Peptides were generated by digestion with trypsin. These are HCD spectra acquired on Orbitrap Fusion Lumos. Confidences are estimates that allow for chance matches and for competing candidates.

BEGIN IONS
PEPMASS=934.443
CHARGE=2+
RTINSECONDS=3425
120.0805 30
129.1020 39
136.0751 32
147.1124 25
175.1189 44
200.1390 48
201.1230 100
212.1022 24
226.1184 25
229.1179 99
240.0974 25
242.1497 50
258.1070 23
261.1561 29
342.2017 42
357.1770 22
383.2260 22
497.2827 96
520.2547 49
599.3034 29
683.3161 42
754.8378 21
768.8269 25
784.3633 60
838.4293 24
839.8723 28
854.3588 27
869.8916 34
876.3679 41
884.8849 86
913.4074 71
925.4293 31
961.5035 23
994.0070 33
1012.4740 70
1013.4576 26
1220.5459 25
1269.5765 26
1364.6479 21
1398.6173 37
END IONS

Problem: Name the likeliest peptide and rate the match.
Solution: DILQEEQVETYGAMNK
Assignment confidence: 99%

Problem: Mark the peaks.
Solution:
201.12: a2
229.12: b2
913.41: y8
1012.47: y9
784.36: y7
242.15: LQ internal
520.25: y5
683.32: y6
342.20: b3
129.10: y1-H2O
1398.62: y12
136.08: Imm-Y
925.43: precursor-H2O^2
599.30: b5
261.16: y2
1269.58: y11
147.11: y1
240.10: QE-H2O internal
258.11: QE internal
357.18: EQV internal
754.84: y13-H2O^2

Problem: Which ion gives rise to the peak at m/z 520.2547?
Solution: For m/z 520.2547, the assignment is y5: the last 5 residues (GAMNK), charge 1+.

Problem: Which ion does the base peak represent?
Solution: At m/z 201.1230 the ion is a2, which denotes the first 2 residues (DI), charge 1+, minus CO.

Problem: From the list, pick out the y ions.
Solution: y1, y2, y5, y6, y7, y8, y9, y11 and y12.